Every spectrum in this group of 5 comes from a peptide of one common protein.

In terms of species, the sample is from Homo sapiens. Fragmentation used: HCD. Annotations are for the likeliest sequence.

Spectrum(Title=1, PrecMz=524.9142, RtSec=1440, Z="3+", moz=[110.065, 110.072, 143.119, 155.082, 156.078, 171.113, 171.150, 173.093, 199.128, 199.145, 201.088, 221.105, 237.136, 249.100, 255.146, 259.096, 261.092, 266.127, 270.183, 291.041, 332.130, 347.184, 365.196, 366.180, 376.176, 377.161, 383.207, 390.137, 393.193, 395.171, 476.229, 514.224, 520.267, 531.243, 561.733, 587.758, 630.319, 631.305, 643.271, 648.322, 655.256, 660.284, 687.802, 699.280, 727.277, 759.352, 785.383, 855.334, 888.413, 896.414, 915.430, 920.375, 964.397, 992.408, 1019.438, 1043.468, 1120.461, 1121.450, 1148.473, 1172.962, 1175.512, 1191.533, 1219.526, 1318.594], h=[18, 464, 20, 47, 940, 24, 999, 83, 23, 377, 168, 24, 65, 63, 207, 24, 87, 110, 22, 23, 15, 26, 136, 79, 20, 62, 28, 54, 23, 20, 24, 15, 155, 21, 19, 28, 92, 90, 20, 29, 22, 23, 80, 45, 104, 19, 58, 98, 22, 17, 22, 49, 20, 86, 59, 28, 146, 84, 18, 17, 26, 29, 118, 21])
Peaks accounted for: 156.078 y(1), 255.146 y(2), 383.207 y(3), 520.267 y(4), 648.322 y(5), 785.383 y(6), 393.193 y(6)^2+, 1043.468 y(8), 587.758 y(9)^2+, 687.802 y(11)^2+, 199.145 b(2), 270.183 b(3), 1318.594 b(11), 237.136 y(2)-H2O, 365.196 y(3)-H2O, 366.180 y(3)-NH3, 631.305 y(5)-NH3, 896.414 y(7)-H2O, 643.271 y(10)-H2O^2+, 171.150 a(2), 143.119 internal VA-CO, 171.113 internal VA, 173.093 internal AE-CO, 201.088 internal AE, 259.096 internal EE, 261.092 internal EM, 266.127 internal HQ, 332.130 internal AEM, 377.161 internal EHQ-H2O, 390.137 internal EME, 395.171 internal EHQ, 531.243 internal HQHQ, 110.072 Imm-H
Rank 1: VVAEMEEHQHQVH
Certainty: 0.99
Other candidates: none

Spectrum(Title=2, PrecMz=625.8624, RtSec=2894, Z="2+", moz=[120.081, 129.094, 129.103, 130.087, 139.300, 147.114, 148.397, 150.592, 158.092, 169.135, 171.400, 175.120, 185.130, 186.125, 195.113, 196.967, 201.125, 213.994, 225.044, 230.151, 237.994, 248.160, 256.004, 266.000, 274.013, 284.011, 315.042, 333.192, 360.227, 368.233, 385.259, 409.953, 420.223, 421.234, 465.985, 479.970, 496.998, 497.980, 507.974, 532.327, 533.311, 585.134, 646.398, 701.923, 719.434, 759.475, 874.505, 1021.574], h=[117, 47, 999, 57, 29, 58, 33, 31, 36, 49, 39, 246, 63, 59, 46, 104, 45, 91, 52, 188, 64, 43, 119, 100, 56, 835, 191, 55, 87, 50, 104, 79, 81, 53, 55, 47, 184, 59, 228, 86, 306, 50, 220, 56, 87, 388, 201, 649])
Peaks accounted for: 175.120 y(1), 333.192 y(3), 420.223 y(4), 533.311 y(5), 646.398 y(6), 759.475 y(7), 874.505 y(8), 1021.574 y(9), 230.151 b(2), 158.092 y(1)-NH3, 120.081 Imm-F
Rank 1: TKFDLLISSAR
Certainty: 0.99
Other candidates: none

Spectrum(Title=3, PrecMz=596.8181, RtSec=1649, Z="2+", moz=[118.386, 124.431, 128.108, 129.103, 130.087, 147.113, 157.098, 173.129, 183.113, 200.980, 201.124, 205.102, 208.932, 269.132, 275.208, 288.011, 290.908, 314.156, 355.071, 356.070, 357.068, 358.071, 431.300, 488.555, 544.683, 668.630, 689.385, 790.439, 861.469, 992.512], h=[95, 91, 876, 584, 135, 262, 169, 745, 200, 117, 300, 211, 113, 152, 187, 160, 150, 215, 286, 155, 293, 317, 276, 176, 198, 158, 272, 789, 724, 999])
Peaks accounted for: 147.113 y(1), 275.208 y(2), 431.300 y(4), 689.385 y(6), 790.439 y(7), 861.469 y(8), 992.512 y(9), 201.124 b(2), 129.103 y(1)-H2O, 130.087 y(1)-NH3, 183.113 b(2)-H2O, 314.156 b(3)-H2O, 173.129 a(2), 157.098 internal GV
Rank 1: VTMATEEGVKK
Certainty: 0.99
Other candidates: none

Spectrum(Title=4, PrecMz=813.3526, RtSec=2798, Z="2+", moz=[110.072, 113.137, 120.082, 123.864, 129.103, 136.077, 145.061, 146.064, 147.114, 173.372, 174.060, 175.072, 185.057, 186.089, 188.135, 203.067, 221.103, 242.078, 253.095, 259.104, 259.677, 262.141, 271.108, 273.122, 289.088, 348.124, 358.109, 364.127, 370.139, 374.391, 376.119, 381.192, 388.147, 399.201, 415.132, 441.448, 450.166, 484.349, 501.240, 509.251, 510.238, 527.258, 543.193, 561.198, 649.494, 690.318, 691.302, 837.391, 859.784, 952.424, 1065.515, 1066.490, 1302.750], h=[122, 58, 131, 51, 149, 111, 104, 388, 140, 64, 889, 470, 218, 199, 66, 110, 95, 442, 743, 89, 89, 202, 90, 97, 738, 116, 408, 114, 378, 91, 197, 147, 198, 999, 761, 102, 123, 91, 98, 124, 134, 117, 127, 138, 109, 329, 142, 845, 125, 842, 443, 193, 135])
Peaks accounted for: 147.114 y(1), 262.141 y(2), 399.201 y(3), 527.258 y(4), 690.318 y(5), 837.391 y(6), 952.424 y(7), 1065.515 y(8), 174.060 b(1), 289.088 b(2), 376.119 b(3), 561.198 b(5), 129.103 y(1)-H2O, 381.192 y(3)-H2O, 509.251 y(4)-H2O, 510.238 y(4)-NH3, 358.109 b(3)-H2O, 415.132 b(4)-H2O, 543.193 b(5)-H2O, 146.064 a(1), 348.124 a(3), 145.061 internal SG, 175.072 internal DS-CO, 185.057 internal DS-H2O, 186.089 internal GQ, 203.067 internal DS, 253.095 internal HD, 273.122 internal SGQ, 388.147 internal DSGQ, 110.072 Imm-H, 120.082 Imm-F, 136.077 Imm-Y
Rank 1: (+42.01)-MDSGQIDFYQHDK
Certainty: 0.99
Other candidates: none

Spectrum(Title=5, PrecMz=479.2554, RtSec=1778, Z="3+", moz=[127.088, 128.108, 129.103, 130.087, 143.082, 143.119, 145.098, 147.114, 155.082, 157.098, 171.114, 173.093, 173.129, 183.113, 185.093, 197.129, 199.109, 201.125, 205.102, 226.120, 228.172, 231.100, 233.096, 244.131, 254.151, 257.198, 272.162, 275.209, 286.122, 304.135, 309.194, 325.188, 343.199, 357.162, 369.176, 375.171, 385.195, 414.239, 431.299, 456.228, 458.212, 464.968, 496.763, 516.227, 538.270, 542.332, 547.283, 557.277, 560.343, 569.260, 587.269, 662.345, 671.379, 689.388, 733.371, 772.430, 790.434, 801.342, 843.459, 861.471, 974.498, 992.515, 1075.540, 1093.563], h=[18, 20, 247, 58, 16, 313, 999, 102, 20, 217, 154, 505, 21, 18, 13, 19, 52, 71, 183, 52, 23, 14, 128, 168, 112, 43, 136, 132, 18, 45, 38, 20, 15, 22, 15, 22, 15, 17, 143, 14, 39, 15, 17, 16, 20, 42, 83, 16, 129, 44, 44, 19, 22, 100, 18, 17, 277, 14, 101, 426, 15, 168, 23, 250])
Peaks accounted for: 147.114 y(1), 275.209 y(2), 431.299 y(4), 560.343 y(5), 689.388 y(6), 790.434 y(7), 861.471 y(8), 992.515 y(9), 496.763 y(9)^2+, 1093.563 y(10), 547.283 y(10)^2+, 173.093 b(2), 244.131 b(3), 343.199 b(4), 129.103 y(1)-H2O, 130.087 y(1)-NH3, 257.198 y(2)-H2O, 542.332 y(5)-H2O, 272.162 y(5)-NH3^2+, 671.379 y(6)-H2O, 772.430 y(7)-H2O, 843.459 y(8)-H2O, 974.498 y(9)-H2O, 155.082 b(2)-H2O, 226.120 b(3)-H2O, 325.188 b(4)-H2O, 557.277 b(6)-H2O, 145.098 a(2), 143.082 internal AA, 143.119 internal AV-CO, 157.098 internal GV, 171.114 internal AV, 173.129 internal VT-CO, 183.113 internal VT-H2O, 201.125 internal VT, 205.102 internal TM-CO, 228.172 internal VK, 231.100 internal TE, 233.096 internal TM, 286.122 internal TMA-H2O, 304.135 internal TMA, 414.239 internal EGVK
Rank 1: TAAVTMATEEGVKK
Certainty: 0.99
Other candidates: none

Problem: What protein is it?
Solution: Glucocorticoid modulatory element-binding protein 1 (GMEB1, Q9Y692).

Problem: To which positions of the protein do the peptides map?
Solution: MDSGQIDFYQHDK (160-172), TKFDLLISSAR (181-191), TAAVTMATEEGVKK (234-247), VTMATEEGVKK (237-247), VVAEMEEHQHQVH (552-564).

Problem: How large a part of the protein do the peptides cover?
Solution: 9%, that is 51 of 573 residues.